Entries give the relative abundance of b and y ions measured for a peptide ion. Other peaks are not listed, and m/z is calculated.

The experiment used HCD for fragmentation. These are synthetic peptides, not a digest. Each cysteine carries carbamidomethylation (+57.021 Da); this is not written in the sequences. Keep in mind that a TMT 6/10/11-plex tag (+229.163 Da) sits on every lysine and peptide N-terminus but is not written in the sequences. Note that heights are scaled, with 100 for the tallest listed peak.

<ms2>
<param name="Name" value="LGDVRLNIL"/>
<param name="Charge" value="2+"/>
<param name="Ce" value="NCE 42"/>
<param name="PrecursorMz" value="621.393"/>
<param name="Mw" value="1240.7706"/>
<masses>132.102 245.186 343.254 385.740 400.276 499.303 515.303 555.845 628.414 727.482 842.509 899.531</masses>
<heights>2 4 14 11 7 12 100 3 3 81 2 8</heights>
<ann>"y1" "y2" "b1" "b5^2+" "b2" "b7^2+" "b3" "b8^2+" "y5" "y6" "y7" "y8"</ann>
</ms2>

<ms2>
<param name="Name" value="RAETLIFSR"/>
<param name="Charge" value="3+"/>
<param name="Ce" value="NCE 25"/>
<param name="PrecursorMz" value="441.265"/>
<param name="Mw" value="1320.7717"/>
<masses>175.119 193.639 229.158 261.655 262.151 293.679 344.203 400.745 409.219 457.287 522.303 530.821 574.337 635.388 736.435 800.483 865.478 913.567 936.515</masses>
<heights>52 15 9 10 18 80 27 40 100 90 94 75 68 38 46 13 7 13 7</heights>
<ann>"y1" "b1^2+" "b2^2+" "y4^2+" "y2" "b3^2+" "b4^2+" "b5^2+" "y3" "b6^2+" "y4" "b7^2+" "b8^2+" "y5" "y6" "b5" "y7" "b6" "y8"</ann>
</ms2>

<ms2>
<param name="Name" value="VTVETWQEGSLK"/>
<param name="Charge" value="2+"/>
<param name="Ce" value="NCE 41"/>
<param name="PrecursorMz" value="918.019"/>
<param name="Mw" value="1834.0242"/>
<masses>329.239 376.276 430.286 489.360 529.355 576.392 633.413 658.397 759.445 762.456 890.514 945.524 1177.641 1306.684</masses>
<heights>89 100 85 21 35 14 34 53 25 16 8 4 4 4</heights>
<ann>"b1" "y1" "b2" "y2" "b3" "y3" "y4" "b4" "b5" "y5" "y6" "b6" "y8" "y9"</ann>
</ms2>

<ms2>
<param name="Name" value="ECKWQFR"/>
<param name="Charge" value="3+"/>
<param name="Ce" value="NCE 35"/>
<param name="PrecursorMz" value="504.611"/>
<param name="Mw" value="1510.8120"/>
<masses>175.119 322.187 359.213 438.754 450.246 497.295 519.243 531.794 577.311 595.823 636.325 669.357 1062.581</masses>
<heights>76 10 17 77 8 7 6 59 38 100 12 50 2</heights>
<ann>"y1" "y2" "b1" "b3^2+" "y3" "y5^2+" "b2" "b4^2+" "y6^2+" "b5^2+" "y4" "b6^2+" "b4"</ann>
</ms2>

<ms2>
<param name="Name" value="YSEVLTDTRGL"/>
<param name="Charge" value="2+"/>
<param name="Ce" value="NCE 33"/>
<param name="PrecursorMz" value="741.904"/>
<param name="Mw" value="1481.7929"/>
<masses>189.123 345.224 393.234 446.272 480.266 561.299 609.308 647.846 662.347 676.356 708.377 775.431 821.461 874.499 922.508 1003.542 1037.535 1090.574 1138.583</masses>
<heights>2 1 10 100 3 2 11 11 2 2 13 3 8 3 3 1 39 6 1</heights>
<ann>"y2" "y3" "b1" "y4" "b2" "y5" "b3" "b9^2+" "y6" "b10^2+" "b4" "y7" "b5" "y8" "b6" "y9" "b7" "y10" "b8"</ann>
</ms2>

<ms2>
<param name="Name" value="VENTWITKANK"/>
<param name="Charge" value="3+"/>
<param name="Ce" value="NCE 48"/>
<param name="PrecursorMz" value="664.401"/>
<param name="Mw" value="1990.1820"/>
<masses>329.239 376.276 458.281 459.810 490.319 510.334 561.356 566.876 572.324 673.372 859.451 918.614 972.535 1019.661 1073.583</masses>
<heights>100 47 85 3 36 4 43 3 66 59 21 3 6 5 4</heights>
<ann>"b1" "y1" "b2" "y4^2+" "y2" "y5^2+" "y3" "y6^2+" "b3" "b4" "b5" "y4" "b6" "y5" "b7"</ann>
</ms2>